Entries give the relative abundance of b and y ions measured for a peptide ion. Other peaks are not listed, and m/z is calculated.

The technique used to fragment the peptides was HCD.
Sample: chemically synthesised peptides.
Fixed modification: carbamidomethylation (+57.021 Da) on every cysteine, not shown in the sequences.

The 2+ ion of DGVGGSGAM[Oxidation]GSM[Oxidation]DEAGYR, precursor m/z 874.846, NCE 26
1574.573   2 b(17)+
1477.568   10 y(15)+
1420.547   6 y(14)+
1411.510   1 b(16)+
1363.525   9 y(13)+
1354.489   5 b(15)+
1283.451   3 b(14)+
1276.493   26 y(12)+
1219.472   11 y(11)+
1154.409   3 b(13)+
1148.435   29 y(10)+
1039.382   2 b(12)+
1001.399   52 y(9)+
944.378   10 y(8)+
892.346   3 b(11)+
857.346   23 y(7)+
817.333   9 y(17)++
805.315   3 b(10)+
788.822   19 y(16)++
748.293   15 b(9)+
739.288   100 y(15)++
710.777   32 y(14)++
710.310   11 y(6)+
682.266   16 y(13)++
638.750   6 y(12)++
610.240   2 y(11)++
601.258   11 b(8)+
595.283   10 y(5)+
574.721   4 y(10)++
530.221   3 b(7)+
473.199   11 b(6)+
466.241   17 y(4)+
395.204   29 y(3)+
386.167   6 b(5)+
338.182   6 y(2)+
329.146   5 b(4)+
272.124   10 b(3)+
175.119   12 y(1)+
173.056   2 b(2)+

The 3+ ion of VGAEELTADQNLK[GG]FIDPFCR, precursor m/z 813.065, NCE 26
1196.588   17 y(8)+
1041.010   13 y(16)++
976.488   25 y(15)++
954.450   62 y(7)+
919.946   26 y(14)++
869.422   14 y(13)++
807.382   43 y(6)+
742.373   10 b(13)++
700.351   12 b(7)+
694.298   59 y(5)+
655.340   20 y(9)++
599.304   18 b(6)+
598.798   13 y(8)++
579.271   100 y(4)+
486.219   7 b(5)+
357.177   20 b(4)+
228.134   18 b(3)+
157.097   18 b(2)+

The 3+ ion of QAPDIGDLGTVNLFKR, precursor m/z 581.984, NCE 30
1332.763   3 y(12)+
1219.679   8 y(11)+
1162.658   2 y(10)+
1047.631   8 y(9)+
934.547   27 y(8)+
877.525   9 y(7)+
808.444   5 y(15)++
776.478   13 y(6)+
772.925   100 y(14)++
724.399   23 y(13)++
677.409   24 y(5)+
666.885   31 y(12)++
610.343   56 y(11)++
581.833   10 y(10)++
563.366   6 y(4)+
524.319   18 y(9)++
467.777   11 y(8)++
450.282   10 y(3)+
439.266   4 y(7)++
388.742   3 y(6)++
339.208   3 y(5)++
303.214   4 y(2)+
200.103   18 b(2)+
175.119   8 y(1)+

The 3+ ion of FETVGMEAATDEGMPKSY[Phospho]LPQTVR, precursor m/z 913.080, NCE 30
1268.640   53 y(10)+
1231.061   13 y(22)++
1180.537   19 y(21)++
1131.003   57 y(20)++
1102.492   11 y(19)++
1043.492   21 y(8)+
1037.461   45 b(10)+
972.450   51 y(17)++
956.460   13 y(7)+
936.932   27 y(16)++
901.413   21 y(15)++
850.889   11 y(14)++
793.376   20 y(13)++
728.855   15 y(12)++
713.430   10 y(6)+
634.824   31 y(10)++
600.346   44 y(5)+
378.166   59 b(3)+
375.235   9 y(3)+
277.118   100 b(2)+
175.119   18 y(1)+

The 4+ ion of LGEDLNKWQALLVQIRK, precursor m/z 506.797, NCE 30
1254.768   3 y(10)+
1155.579   7 b(10)+
1068.689   6 y(9)+
956.484   6 b(8)+
940.630   31 y(8)+
869.593   25 y(7)+
863.012   20 y(14)++
805.499   11 y(13)++
770.404   23 b(7)+
756.509   71 y(6)+
748.957   33 y(12)++
643.425   84 y(5)+
637.699   44 y(16)+++
634.835   4 b(11)++
627.888   100 y(10)++
618.691   16 y(15)+++
578.293   7 b(10)++
575.677   13 y(14)+++
544.357   65 y(4)+
542.775   3 b(9)++
537.335   8 y(13)+++
534.848   47 y(9)++
528.266   19 b(5)+
499.640   13 y(12)+++
478.745   3 b(8)++
470.819   68 y(8)++
461.626   2 y(11)+++
435.300   26 y(7)++
418.928   3 y(10)+++
416.298   22 y(3)+
415.182   29 b(4)+
385.706   2 b(7)++
378.758   26 y(6)++
322.216   16 y(5)++
303.214   9 y(2)+
300.155   9 b(3)+
272.682   3 y(4)++
171.113   26 b(2)+
147.113   13 y(1)+

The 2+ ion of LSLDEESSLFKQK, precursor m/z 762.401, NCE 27
1323.679   12 y(11)+
1210.595   50 y(10)+
1095.568   38 y(9)+
966.525   38 y(8)+
837.483   50 y(7)+
750.451   25 y(6)+
705.859   88 y(12)++
662.343   100 y(11)++
605.801   38 y(10)++
550.335   25 y(4)+
429.234   25 b(4)+
403.266   25 y(3)+
275.171   25 y(2)+
201.123   25 b(2)+

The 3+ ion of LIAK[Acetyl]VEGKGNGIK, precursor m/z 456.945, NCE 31
901.510   60 y(9)+
802.442   48 y(8)+
673.399   22 y(7)+
628.372   26 y(12)++
616.378   14 y(6)+
571.830   100 y(11)++
536.311   45 y(10)++
488.283   20 y(5)+
451.259   17 y(9)++
317.218   6 y(3)+
284.197   5 b(5)++
260.197   4 y(2)+
227.175   14 b(2)+
147.113   48 y(1)+

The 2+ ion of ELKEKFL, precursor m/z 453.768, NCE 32
777.487   8 y(6)+
775.435   40 b(6)+
664.403   100 y(5)+
628.366   25 b(5)+
536.308   42 y(4)+
500.271   36 b(4)+
407.265   42 y(3)+
389.247   32 y(6)++
388.221   70 b(6)++
332.705   32 y(5)++
314.687   6 b(5)++
279.170   70 y(2)+
243.134   11 b(2)+
132.102   83 y(1)+

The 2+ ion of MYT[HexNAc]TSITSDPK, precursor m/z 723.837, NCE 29
848.436   38 y(8)+
747.388   18 y(7)+
660.356   13 y(6)+
547.272   47 y(5)+
359.193   12 y(3)+
295.111   38 b(2)+
244.166   100 y(2)+
147.113   11 y(1)+

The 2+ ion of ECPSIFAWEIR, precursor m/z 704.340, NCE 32
1118.599   100 y(9)+
1021.547   19 y(8)+
934.515   17 y(7)+
821.430   64 y(6)+
674.362   27 y(5)+
639.819   2 y(10)++
603.325   16 y(4)+
559.803   25 y(9)++
417.246   10 y(3)+
290.081   34 b(2)+
288.203   13 y(2)+
175.119   7 y(1)+